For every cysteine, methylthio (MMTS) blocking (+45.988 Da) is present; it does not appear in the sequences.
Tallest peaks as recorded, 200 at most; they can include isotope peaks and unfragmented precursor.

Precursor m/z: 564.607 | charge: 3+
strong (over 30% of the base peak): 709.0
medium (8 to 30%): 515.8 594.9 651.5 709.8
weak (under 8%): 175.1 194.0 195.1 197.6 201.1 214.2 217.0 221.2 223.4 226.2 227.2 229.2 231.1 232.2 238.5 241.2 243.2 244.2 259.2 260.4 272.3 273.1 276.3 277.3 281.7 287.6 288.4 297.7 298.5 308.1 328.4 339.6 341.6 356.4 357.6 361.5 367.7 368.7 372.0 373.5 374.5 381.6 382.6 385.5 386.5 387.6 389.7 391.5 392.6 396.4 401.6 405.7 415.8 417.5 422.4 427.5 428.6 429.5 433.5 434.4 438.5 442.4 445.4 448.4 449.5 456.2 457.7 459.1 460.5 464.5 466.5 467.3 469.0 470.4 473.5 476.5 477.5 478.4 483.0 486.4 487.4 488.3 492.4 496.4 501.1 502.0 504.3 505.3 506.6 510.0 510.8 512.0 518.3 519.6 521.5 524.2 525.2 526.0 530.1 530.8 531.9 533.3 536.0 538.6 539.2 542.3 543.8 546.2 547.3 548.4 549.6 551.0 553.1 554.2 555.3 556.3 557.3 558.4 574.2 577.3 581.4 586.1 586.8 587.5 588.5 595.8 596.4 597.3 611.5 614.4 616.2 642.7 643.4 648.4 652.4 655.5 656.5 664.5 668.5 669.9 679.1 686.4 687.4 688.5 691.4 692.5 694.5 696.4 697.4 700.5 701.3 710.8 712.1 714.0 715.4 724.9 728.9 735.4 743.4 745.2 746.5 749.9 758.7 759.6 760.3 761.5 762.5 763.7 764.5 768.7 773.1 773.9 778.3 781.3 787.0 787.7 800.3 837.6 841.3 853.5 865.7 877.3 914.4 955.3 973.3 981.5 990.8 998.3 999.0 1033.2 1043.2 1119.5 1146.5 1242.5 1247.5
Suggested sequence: FKDIGAENNEENRR
Certainty: 0.90
Other candidates: none close
Mods: none
Elemental formula: C69H110N24O26
Calculated mass: 1690.8023 Da
Explained intensity: 71%
Cleavages seen: 5 of 13
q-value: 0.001
Precursor neutral mass: 1690.799 Da
Order not fixed by the main ion series: G5-E7, N8-R14
Ion assignments: b2 at 276.3; b3 at 391.5; b3 isotope at 392.6; y7++ at 466.5; b4 at 504.3; b4 isotope at 505.3; y13+++ at 515.8; y10++ at 594.9; y11++ at 651.5; y12++ at 709.0; y13++ at 773.1

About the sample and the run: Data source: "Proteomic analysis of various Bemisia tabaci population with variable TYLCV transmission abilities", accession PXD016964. Organism(s): Bemisia tabaci. Conditions of this sample: material: whole adult insects; medium: cotton seedlings. Proteolysis: trypsin. MS/MS acquired on LTQ Orbitrap Velos. Fragment masses are of low resolution, good to about 0.5 m/z.